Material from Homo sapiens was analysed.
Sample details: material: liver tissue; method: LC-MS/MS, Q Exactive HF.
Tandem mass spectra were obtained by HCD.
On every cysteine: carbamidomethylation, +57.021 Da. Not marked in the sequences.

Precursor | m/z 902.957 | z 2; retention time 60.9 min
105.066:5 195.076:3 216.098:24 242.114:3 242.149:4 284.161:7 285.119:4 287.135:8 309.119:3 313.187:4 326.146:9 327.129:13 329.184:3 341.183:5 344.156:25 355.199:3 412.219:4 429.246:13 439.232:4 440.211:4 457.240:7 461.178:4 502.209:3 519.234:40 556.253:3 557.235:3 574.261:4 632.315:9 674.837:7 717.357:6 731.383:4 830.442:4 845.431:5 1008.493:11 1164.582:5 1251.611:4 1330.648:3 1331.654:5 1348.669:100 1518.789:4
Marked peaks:
  519.234 y4
  632.315 y5
  731.383 y6
  845.431 y7
  1008.493 y8
  1164.582 y10
  1251.611 y11
  1348.669 y12
  674.837 y12(2+)
  216.098 b2
  287.135 b3
  344.156 b4
  457.240 b5
  502.209 y4-NH3
  1330.648 y12-H2O
  326.146 b4-H2O
  327.129 b4-NH3
  439.232 b5-H2O
  440.211 b5-NH3
  429.246 a5
  242.114 int PSG
  242.149 int AGI
  341.183 int PSGV
  355.199 int GIPS
Candidate peptides: {"SQAGIPSGVYNVIPCSR": 0.99}
Explained intensity: 83%
Backbone bonds with an ion: 11 of 16
Protein match: Succinate-semialdehyde dehydrogenase, mitochondrial (ALDH5A1, P51649)
Protein positions: 245-261
Neutral mass: 1803.899 Da
Stretches of unproven order: S1-Q2, G8-V9, P14-R17